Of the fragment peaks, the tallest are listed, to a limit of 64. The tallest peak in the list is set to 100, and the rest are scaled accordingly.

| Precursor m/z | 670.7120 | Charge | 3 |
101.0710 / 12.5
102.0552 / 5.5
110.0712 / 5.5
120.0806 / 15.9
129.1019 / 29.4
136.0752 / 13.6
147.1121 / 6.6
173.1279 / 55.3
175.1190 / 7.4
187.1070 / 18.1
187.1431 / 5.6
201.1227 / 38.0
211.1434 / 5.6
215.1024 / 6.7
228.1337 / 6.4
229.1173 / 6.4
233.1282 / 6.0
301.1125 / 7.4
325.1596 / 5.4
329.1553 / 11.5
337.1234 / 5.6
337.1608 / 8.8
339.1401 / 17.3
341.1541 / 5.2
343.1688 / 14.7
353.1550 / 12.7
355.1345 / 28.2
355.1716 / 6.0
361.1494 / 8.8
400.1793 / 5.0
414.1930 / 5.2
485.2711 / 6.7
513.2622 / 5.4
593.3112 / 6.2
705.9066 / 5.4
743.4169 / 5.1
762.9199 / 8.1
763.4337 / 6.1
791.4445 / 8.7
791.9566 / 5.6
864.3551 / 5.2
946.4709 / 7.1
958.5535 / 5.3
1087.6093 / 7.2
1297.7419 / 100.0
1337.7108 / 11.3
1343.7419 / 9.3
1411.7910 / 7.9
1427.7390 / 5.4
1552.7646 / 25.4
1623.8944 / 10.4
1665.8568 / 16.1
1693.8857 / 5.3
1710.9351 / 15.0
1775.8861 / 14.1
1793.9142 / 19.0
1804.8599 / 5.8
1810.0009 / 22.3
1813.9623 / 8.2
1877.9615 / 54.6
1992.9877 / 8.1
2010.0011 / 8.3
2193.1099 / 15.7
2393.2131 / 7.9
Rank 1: TVVEGNIPIESEVNLKLR [strong]
Modified residues: none
Formula: C88H152N24O29
Monoisotopic mass: 2009.1157 Da
Error: -0.8 ppm
Matched intensity: 34%
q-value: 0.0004
Organism: Mus musculus
Measured neutral mass: 2009.114 Da
Order taken from the database: T1-V2, G5-N6, P8-I9, S11-L17
Fragment assignments:
ion	m/z
imm. E	102.06
a2	173.13
y1	175.12
b2	201.12
int EGN	301.11
int VEGN	400.18
y12 2+	705.91
y14 2+	791.44
y8	958.55
y9	1087.61
y11	1297.74
y15-NH3	1693.89
y15	1710.94
y16	1810.00

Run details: Species listed for the study: Homo sapiens and Mus musculus. Sample conditions: method: HCD, Orbitrap MS/MS peak list (MaxQuant). The peptides come from proteins digested with trypsin. These are deconvoluted peaks, so an ion of higher charge, the precursor included, can appear at its 1+ m/z.